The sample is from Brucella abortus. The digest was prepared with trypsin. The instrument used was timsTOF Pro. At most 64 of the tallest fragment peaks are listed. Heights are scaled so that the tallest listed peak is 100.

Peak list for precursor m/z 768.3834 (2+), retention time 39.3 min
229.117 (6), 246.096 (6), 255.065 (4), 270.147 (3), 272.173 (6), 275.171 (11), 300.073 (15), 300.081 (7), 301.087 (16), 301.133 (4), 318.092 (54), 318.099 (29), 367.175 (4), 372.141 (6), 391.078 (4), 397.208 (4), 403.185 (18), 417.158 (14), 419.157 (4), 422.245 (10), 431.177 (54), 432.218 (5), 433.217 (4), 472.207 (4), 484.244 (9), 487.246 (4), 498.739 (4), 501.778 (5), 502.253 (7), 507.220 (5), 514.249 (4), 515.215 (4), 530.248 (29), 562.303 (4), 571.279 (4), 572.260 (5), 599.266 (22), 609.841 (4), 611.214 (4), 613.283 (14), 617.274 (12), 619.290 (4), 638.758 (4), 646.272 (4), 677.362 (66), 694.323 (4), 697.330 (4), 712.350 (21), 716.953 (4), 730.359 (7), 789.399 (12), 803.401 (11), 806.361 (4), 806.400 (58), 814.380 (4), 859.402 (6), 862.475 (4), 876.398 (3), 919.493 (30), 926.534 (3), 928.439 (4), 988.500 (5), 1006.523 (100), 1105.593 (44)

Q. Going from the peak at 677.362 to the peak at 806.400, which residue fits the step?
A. A gap of 129.038 fits glutamate (E), residue mass 129.043.

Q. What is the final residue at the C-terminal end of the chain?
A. Lysine, symbol K.

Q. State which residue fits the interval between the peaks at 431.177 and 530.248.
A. The step is 99.071; valine (V) has residue mass 99.068 and matches it.

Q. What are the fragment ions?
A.
y3	275.171
y4	422.245
y7	677.362
y8	806.400
y9	919.493
y10	1006.523
y11	1105.593
y12 2+	609.841
b3	318.092
b4	431.177
b5	530.248
b6	617.274
b7	730.359
b8	859.402
y6-H2O	562.303
y10-H2O	988.500
b3-H2O	300.081
b6-H2O	599.266
b7-H2O	712.350
a4	403.185
a5	502.253
internal DI	229.117

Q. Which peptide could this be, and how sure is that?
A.
1) DSDIVSLEPSAFAGK [99%]

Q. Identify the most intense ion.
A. That peak, m/z 1006.523, is y10: the last 10 residues (SLEPSAFAGK), charge 1+.

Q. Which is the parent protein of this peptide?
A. Amino acid ABC transporter, periplasmic amino acid-binding protein (BruAb2_0594, Q578C7), residues 124 to 138.

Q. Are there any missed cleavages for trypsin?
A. Zero missed sites.